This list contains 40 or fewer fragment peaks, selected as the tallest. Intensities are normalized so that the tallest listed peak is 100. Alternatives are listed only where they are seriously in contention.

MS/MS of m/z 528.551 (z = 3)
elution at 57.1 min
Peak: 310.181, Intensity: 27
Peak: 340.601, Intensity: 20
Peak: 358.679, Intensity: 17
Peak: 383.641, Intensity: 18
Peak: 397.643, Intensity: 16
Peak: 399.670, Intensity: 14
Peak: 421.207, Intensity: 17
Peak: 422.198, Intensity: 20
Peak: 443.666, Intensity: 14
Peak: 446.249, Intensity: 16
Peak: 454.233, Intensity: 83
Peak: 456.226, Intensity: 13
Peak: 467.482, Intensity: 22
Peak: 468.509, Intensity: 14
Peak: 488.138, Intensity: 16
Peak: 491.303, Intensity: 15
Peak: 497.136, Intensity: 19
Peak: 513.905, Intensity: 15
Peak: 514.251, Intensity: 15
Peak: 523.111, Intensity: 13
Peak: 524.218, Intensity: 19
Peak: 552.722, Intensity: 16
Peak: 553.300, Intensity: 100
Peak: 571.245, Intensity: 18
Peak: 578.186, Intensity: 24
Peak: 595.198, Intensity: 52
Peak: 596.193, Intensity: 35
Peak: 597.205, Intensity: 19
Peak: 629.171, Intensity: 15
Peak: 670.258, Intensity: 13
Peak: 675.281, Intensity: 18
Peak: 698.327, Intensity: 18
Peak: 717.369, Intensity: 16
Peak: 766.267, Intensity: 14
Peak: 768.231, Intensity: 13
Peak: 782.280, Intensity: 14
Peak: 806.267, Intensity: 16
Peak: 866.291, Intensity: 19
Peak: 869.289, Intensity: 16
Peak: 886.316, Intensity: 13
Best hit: VDLVDESGYVSGYK with an iron(III) ion in place of three protons (+52.911 Da) (unlocalised) (40%)
Precursor neutral mass: 1582.631 Da
Labelled peaks:
- y2, 310.181
- y6++, 358.679
- y8-NH3++, 422.198
- y4, 454.233
- y5, 553.300
- b5, 595.198

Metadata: The sample derives from Homo sapiens. The sample: material: cerebral cortex; clinical group: chronic traumatic encephalopathy; extract: sarkosyl-insoluble fraction. enzyme=trypsin. The spectra were recorded on timsTOF Pro.